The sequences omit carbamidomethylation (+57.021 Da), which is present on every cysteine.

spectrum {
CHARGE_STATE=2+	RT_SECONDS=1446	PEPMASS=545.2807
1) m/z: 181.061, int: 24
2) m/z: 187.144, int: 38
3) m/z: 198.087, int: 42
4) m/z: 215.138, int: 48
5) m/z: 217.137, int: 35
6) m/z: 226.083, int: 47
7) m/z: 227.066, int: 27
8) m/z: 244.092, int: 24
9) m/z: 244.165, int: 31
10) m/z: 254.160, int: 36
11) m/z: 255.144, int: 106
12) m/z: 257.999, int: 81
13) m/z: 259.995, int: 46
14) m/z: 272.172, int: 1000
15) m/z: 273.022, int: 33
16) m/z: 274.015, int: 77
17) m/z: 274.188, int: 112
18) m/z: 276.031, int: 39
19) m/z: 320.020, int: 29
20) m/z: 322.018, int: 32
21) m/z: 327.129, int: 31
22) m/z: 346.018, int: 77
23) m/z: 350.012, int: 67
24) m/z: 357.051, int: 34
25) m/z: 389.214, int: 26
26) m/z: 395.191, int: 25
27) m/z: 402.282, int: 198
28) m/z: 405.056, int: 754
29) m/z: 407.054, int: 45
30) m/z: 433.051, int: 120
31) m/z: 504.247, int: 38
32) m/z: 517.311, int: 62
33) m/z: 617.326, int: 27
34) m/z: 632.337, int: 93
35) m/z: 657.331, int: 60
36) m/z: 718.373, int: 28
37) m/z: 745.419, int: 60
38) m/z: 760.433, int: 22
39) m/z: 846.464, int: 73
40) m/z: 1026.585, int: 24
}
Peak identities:
226.08	b2-H2O
227.07	b2-NH3
244.09	b2
327.13	b3-H2O
402.28	y3
517.31	y4
632.34	y5
745.42	y6
846.46	y7
Potential peptides:
#1 QDTLDDVRK - 0.99
Chemical formula: C44H76N14O18
Calculated mass: 1088.5462 Da
Bonds covered: 5 of 8
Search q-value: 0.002
Neutral mass: 1088.547 Da
Stretches of unproven order: Q1-D2, V7-K9

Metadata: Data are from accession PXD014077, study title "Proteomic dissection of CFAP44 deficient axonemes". Taxonomy: Leishmania mexicana MHOM/GT/2001/U1103. The sample: strain: MHOM/GT/2001/U1103 Cas9 T7; material: flagellar skeletons (axonemes) of promastigotes; genotype: parental (Cas9 T7); extract: detergent- and salt-insoluble flagellar skeleton fraction. Proteins were proteolysed with trypsin. The peptide ions were fragmented by HCD; the mass spectrometer was Q Exactive.